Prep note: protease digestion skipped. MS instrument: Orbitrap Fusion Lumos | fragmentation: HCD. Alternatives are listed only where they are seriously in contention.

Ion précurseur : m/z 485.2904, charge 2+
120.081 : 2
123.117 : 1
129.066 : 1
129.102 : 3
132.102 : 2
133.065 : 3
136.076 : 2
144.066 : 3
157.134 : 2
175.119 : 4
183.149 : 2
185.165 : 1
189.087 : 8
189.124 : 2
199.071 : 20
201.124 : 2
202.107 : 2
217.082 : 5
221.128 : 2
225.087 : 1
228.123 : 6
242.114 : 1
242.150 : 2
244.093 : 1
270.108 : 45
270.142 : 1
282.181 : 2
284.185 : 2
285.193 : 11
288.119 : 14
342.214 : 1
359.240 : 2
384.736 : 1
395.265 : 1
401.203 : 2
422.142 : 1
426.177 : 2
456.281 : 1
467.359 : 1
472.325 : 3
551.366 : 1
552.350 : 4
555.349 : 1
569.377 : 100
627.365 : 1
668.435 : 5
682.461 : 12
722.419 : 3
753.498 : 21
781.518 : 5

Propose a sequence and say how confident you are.
SEAIPILRA - 99%

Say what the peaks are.
a2 = 189.087; b2-H2O = 199.071; b2 = 217.082; b3-H2O = 270.108; AIP internal = 282.181; y5++ = 285.193; b3 = 288.119; y3-NH3 = 342.214; y3 = 359.240; AIPI internal = 395.265; b4 = 401.203; y4 = 472.325; y5-NH3 = 552.350; y5 = 569.377; y6 = 682.461; y7 = 753.498

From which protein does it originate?
Peptidyl-prolyl cis-trans isomerase FKBP8 (FKBP8, Q14318), residues 323 to 331.